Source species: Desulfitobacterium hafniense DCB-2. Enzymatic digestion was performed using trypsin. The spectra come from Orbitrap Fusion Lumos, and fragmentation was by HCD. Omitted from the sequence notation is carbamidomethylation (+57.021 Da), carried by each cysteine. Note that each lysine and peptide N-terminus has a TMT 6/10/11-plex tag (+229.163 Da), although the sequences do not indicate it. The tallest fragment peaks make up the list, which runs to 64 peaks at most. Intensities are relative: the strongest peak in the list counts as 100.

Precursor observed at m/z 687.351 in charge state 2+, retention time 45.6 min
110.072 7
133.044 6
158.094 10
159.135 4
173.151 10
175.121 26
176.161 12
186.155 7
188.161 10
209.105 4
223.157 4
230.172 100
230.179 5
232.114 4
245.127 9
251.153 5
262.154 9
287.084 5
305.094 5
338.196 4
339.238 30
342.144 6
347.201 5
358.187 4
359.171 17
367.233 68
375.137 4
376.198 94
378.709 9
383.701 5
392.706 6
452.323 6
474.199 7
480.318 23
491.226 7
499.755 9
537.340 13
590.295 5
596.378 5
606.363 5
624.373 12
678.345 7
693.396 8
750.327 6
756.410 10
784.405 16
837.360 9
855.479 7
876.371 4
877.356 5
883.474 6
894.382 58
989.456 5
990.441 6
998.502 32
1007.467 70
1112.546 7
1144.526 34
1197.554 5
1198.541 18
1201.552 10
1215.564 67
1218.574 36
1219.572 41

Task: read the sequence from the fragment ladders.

The precursor at m/z 687.351, charge 2+, has a neutral mass of 1372.687 Da.

y ladder, read from the C-terminal end, beginning with water plus a proton (19.018):
y1 175.121: +156.103 = R
y2 262.154: +87.033 = S
y3 376.198: +114.044 = N
y4 491.226: +115.028 = D
y5 590.295: +99.069 = V
y6 750.327: +160.032 = C(+57.02)
y7 837.360: +87.033 = S
y8 894.382: +57.022 = G
y9 1007.467: +113.085 = L/I
Spacing between the final y ion and MH+: 366.23 = H with the terminal +229.16

Series: b; read from: N-terminus; start: a proton (1.007):
b1 367.233: +366.226 = H with the terminal +229.16
b2 480.318: +113.085 = L/I
b3 537.340: +57.022 = G
b4 624.373: +87.033 = S
b5 784.405: +160.032 = C(+57.02)
b6 883.474: +99.069 = V
b7 998.502: +115.028 = D
b8 1112.546: +114.044 = N
Gap between the last b ion and the whole peptide (MH+, less water): 243.14 = a gap that could be R + S

With a calculated mass of 1372.672 Da, HLGSCVDNSR is the matched peptide. The steps do not tell L from I, so the letters chosen there are not shown by the ladders.

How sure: 0.99
Identified fragments: 175.121: y1 +R, 262.154: y2 +S, 376.198: y3 +N, 491.226: y4 +D, 590.295: y5 +V, 750.327: y6 +C, 837.360: y7 +S, 894.382: y8 +G, 1007.467: y9 +L, 367.233: b1 +H, 480.318: b2 +L, 537.340: b3 +G, 624.373: b4 +S, 784.405: b5 +C, 392.706: b5++, 883.474: b6 +V, 998.502: b7 +D, 499.755: b7++, 1112.546: b8 +N, 158.094: y1-NH3, 245.127: y2-NH3, 358.187: y3-H2O, 359.171: y3-NH3, 474.199: y4-NH3, 876.371: y8-H2O, 877.356: y8-NH3, 989.456: y9-H2O, 990.441: y9-NH3, 606.363: b4-H2O, 383.701: b5-H2O++, 339.238: a1, 452.323: a2, 596.378: a4, 756.410: a5, 855.479: a6, 678.345: prec-H2O++, 287.084: internal GSC-H2O, 305.094: internal GSC, 375.137: internal CVD, 110.072: immonium H, 133.044: immonium C(cam), 230.172: whole tag